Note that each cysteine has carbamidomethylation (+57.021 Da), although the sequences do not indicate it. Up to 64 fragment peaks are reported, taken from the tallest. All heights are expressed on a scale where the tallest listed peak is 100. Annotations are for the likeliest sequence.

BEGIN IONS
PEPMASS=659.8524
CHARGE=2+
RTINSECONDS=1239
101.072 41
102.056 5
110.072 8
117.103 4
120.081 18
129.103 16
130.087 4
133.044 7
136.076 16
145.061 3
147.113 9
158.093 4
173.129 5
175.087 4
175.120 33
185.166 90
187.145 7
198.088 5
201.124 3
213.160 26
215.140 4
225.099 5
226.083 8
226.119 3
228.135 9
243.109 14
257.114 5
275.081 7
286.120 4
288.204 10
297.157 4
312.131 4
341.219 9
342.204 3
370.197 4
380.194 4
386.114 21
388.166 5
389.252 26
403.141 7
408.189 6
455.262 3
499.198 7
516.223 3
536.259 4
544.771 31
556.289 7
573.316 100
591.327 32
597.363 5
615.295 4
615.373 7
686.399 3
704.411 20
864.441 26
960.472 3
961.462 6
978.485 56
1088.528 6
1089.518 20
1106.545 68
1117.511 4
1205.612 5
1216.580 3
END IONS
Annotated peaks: 175.120 y1, 288.204 y2, 389.252 y3, 591.327 y4, 704.411 y5, 864.441 y6, 978.485 y7, 1106.545 y8, 1205.612 y9, 213.160 b2, 341.219 b3, 455.262 b4, 615.295 b5, 158.093 y1-NH3, 573.316 y4-H2O, 686.399 y5-H2O, 960.472 y7-H2O, 961.462 y7-NH3, 1088.528 y8-H2O, 1089.518 y8-NH3, 544.771 y8-H2O 2+, 185.166 a2, 187.145 internal TL-CO, 215.140 internal TL, 228.135 internal VQ, 243.109 internal QN, 275.081 internal NC, 388.166 internal NCL, 403.141 internal QNC, 516.223 internal QNCL, 101.072 Imm-Q, 133.044 Imm-C(cam)
Call: LVQNCLW(ox)TLR
Confidence in the match: 90%
Modifications: oxidation on W7 | Share of listed intensity explained: 77% | Neutral mass: 1317.690 Da | Residues whose order the peaks leave open: none

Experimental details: Sample species: Homo sapiens. Conditions of this sample: material: pulmonary fibroblasts; fraction: gel band 7; extract: silver-stained gel band, in-gel tryptic digest. The digestion used trypsin. Which instrument and fragmentation? Orbitrap Eclipse and HCD.